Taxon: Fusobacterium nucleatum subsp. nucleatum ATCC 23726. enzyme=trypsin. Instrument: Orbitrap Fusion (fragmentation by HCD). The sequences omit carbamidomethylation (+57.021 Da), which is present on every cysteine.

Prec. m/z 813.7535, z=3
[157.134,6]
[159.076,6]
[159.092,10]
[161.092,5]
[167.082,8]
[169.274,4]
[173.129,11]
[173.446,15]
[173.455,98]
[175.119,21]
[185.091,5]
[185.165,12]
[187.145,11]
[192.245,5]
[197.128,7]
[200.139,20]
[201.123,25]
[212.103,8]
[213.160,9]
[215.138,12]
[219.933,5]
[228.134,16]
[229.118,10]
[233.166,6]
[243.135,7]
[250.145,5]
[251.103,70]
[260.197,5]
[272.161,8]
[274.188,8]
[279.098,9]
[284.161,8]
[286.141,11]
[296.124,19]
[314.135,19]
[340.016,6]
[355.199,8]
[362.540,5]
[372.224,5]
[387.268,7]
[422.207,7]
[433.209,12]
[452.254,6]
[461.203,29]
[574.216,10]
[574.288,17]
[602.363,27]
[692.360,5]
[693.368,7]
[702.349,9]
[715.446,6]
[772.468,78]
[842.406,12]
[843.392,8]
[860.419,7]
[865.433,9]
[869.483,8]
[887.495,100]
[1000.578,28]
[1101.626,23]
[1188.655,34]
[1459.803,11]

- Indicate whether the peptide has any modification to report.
  No, nothing to report.

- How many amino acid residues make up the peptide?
  It has 22 residues.

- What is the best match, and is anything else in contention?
  DYPSEFIQTGISTIDGLNTLVR (0.99)

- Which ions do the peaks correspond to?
  159.08 -> int(TG), 167.08 -> int(PS-H2O), 173.13 -> int(IS-CO), 175.12 -> y(1), 185.09 -> int(PS), 185.17 -> int(LV-CO), 187.15 -> int(TI-CO), 197.13 -> int(TI-H2O), 200.14 -> int(LN-CO), 201.12 -> int(IS), 213.16 -> int(LV), 215.14 -> int(TI), 228.13 -> int(LN), 229.12 -> int(ID), 251.10 -> a(2), 272.16 -> int(TGI), 274.19 -> y(2), 279.10 -> b(2), 286.14 -> int(IDG), 296.12 -> int(PSE-H2O), 314.14 -> int(PSE), 387.27 -> y(3), 461.20 -> int(PSEF), 574.22 -> b(5)-H2O, 574.29 -> int(PSEFI), 602.36 -> y(5), 702.35 -> int(PSEFIQ), 715.45 -> y(6), 772.47 -> y(7), 869.48 -> y(8)-H2O, 887.50 -> y(8), 1000.58 -> y(9), 1101.63 -> y(10), 1188.66 -> y(11), 1459.80 -> y(14)

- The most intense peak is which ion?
  At m/z 887.495: y(8), corresponding to the last 8 residues (DGLNTLVR), charge 1+.